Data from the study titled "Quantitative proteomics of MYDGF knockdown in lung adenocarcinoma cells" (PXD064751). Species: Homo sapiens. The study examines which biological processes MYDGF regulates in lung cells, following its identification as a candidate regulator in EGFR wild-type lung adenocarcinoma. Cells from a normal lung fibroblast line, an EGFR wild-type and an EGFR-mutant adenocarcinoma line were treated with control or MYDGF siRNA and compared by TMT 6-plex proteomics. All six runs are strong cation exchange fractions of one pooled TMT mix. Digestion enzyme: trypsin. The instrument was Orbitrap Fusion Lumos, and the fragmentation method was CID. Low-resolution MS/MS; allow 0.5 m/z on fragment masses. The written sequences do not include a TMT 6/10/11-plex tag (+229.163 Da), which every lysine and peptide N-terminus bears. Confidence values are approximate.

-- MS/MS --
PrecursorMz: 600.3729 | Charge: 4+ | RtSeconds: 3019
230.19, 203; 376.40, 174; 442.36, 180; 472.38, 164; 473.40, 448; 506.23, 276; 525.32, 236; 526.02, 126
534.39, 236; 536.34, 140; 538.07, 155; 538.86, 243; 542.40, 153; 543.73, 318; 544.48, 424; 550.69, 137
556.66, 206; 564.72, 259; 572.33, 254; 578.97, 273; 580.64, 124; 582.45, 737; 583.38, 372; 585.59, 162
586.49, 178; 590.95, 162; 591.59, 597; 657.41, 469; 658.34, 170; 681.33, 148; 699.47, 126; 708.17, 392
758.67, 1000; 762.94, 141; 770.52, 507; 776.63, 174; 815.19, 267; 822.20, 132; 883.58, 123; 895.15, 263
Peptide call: INEALITTILHLLNHPK [0.99]
Calculated monoisotopic mass: 2397.4513 Da
Matched intensity: 51%
Protein: Rapamycin-insensitive companion of mTOR (RICTOR, Q6R327)
Location: 223-239
Species: Homo sapiens
Measured neutral mass: 2397.462 Da
Stretches of unproven order: I1-E3, T8-L10, H11-N14
Assigned peaks:
  758.67 y11 2+
  770.52 b5
  657.41 b4
  473.40 y2
  544.48 y7 2+
  708.17 y10 2+
  543.73 b8 2+ or y12 3+
  506.23 y11 3+
  815.19 y12 2+
  895.15 b14 2+
  534.39 b8-H2O 2+
  586.49 b3
  376.40 y1
  658.34 b4 isotope
  472.38 y10 3+
  590.95 b9-H2O 2+
  883.58 b6